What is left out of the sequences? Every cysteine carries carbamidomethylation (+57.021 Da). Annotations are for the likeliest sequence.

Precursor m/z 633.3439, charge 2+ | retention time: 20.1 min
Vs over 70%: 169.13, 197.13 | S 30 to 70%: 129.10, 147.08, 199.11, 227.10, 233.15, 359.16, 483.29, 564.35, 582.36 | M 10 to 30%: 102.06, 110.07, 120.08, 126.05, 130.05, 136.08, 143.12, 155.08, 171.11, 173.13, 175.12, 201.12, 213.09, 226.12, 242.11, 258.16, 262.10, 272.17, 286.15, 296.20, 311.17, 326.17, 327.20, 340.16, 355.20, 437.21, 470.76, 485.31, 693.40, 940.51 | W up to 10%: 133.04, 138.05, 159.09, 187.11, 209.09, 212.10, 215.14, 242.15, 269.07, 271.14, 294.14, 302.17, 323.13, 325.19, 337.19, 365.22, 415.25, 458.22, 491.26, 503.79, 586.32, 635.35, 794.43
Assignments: 197.13 is b2 | 169.13 is a2 | 359.16 is y3 | 582.36 is internal PGSIKV | 483.29 is internal PGSIK | 147.08 is y1 | 470.76 is y9++ | 262.10 is y2 | 355.20 is internal PGSI | 326.17 is b3 | 102.06 is E immonium | 940.51 is y9 | 242.11 is internal PGS | 130.05 is y1-NH3 | 586.32 is y5 | 458.22 is y4
Proposed peptides:
1. VPEPGSIKVPDQ (confidence 0.99)
Elemental formula: C56H92N14O19
Precursor error: +5.5 ppm
Cleavages seen: 7 of 11
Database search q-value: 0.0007
From protein: Small proline-rich protein 3 (SPRR3, Q9UBC9)
Species: Homo sapiens
Neutral mass: 1264.673 Da
Termini: one end was not made by the enzyme

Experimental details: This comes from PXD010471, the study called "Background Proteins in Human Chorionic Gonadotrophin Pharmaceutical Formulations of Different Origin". The sample derives from Homo sapiens. Proteolytic enzyme: trypsin. Peptides were fragmented with HCD and the spectra were recorded on Q Exactive.